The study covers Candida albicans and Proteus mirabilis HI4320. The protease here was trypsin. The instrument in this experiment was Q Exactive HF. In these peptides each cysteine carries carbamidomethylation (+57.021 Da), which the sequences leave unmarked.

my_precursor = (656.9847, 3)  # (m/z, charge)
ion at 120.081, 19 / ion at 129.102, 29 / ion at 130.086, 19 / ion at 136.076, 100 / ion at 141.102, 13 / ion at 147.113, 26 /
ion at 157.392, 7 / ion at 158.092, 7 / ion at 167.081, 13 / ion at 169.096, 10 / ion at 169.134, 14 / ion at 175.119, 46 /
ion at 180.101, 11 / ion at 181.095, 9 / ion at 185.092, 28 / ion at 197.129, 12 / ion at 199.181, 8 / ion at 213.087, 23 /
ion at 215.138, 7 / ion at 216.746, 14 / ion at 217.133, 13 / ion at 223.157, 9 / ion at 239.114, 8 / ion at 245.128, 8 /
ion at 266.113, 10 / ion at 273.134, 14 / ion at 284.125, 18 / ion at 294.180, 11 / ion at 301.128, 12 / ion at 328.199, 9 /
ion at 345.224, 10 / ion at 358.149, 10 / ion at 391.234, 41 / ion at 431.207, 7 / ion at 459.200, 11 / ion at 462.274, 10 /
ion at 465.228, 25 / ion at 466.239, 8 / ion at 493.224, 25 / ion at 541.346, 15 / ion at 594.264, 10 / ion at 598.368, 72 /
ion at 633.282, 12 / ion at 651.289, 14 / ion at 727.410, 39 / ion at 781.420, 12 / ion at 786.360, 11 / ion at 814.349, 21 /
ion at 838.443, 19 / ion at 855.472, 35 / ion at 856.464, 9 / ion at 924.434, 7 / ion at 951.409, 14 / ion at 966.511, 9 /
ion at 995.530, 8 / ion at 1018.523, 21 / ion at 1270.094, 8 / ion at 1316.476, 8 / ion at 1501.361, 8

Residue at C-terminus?
Arginine, symbol R.

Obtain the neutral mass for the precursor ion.
1967.932 Da, i.e. (m/z − 1.00728) × 3.

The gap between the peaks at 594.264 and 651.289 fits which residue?
A difference of 57.025 is observed; it matches glycine (G), residue mass 57.021.

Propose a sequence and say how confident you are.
{"(-17.03)-QMLHTGYHYQEGPVAVR": "high, 99%"}

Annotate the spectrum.
175.119 y(1)
345.224 y(3)
541.346 y(5)
598.368 y(6)
727.410 y(7)
855.472 y(8)
1018.523 y(9)
493.224 b(4)
594.264 b(5)
651.289 b(6)
814.349 b(7)
951.409 b(8)
158.092 y(1)-17
328.199 y(3)-17
838.443 y(8)-17
633.282 b(6)-18
465.228 a(4)
786.360 a(7)
169.134 internal PV-28
197.129 internal PV
239.114 internal HT
266.113 internal EGP-18
273.134 internal YH-28
284.125 internal EGP
301.128 internal YH
358.149 internal GYH
459.200 internal HTGY
136.076 immonium Y

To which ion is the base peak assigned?
The signal at m/z 136.076 corresponds to immonium Y, namely the immonium ion of tyrosine.

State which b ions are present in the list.
b4, b5, b6, b7 and b8.